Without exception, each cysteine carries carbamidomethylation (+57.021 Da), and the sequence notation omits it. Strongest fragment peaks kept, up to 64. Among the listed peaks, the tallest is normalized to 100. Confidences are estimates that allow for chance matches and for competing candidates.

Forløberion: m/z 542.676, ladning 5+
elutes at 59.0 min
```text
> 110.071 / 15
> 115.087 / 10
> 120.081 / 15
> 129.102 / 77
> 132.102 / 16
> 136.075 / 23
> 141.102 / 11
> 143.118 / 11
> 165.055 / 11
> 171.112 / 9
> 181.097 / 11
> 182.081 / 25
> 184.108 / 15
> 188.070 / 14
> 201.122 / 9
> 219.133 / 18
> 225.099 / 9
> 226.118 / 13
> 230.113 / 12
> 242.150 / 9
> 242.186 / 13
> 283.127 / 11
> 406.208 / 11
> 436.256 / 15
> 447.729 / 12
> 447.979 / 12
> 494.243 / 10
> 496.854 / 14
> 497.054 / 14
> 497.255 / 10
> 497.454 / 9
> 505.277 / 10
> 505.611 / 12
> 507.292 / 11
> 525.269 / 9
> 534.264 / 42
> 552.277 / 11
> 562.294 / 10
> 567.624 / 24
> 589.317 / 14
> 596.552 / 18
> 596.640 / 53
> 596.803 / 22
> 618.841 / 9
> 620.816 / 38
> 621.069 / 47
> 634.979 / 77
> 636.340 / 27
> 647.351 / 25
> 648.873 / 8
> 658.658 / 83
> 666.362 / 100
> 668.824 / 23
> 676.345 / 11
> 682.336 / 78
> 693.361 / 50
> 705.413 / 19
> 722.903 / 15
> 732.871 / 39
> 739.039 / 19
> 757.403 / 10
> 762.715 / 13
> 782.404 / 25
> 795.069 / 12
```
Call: AGTPPAGLAADSHVKICQRAEGAERF, 0.99
Chemical formula: C115H185N37O37S; Monoisotopic mass: 2708.3453 Da; Matched intensity: 50%; Source protein: Endonuclease domain-containing 1 protein (ENDOD1, O94919); Observed mass: 2708.344 Da; Order not shown by the fragments: A1-T3, I16-A23, E24-F26
Fragment ions:
mz,ion
226.118,y3 2+
668.824,y11 2+
732.871,y12 2+
782.404,y13 2+
567.624,y14 3+
596.640,y15 3+
634.979,y16 3+
658.658,y17 3+
682.336,y18 3+
739.039,y20 3+
762.715,y21 3+
795.069,y22 3+
496.854,y23 5+
230.113,b3
552.277,b7
406.208,b5-H2O
534.264,b7-H2O
647.351,b8-H2O
143.118,int GL-CO
171.112,int GL
225.099,int SH
242.150,int AGL
242.186,int KI
436.256,int PPAGL
507.292,int PPAGLA
110.071,immonium H
120.081,immonium F
497.054,y23 5+ 13C
497.255,y23 5+ 13C2
497.454,y23 5+ 13C3

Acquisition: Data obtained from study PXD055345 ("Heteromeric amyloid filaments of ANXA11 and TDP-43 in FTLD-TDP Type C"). Sample source (organism): Homo sapiens. Experimental condition: material: prefrontal cortex, sarkosyl-insoluble filament extract; clinical group: FTLD-TDP type C; extract: sarkosyl-insoluble, chymotrypsin digest; fraction: 4. Peptides were produced with chymotrypsin as the protease. The fragmentation method was HCD, and the measurements were made on Q Exactive Plus.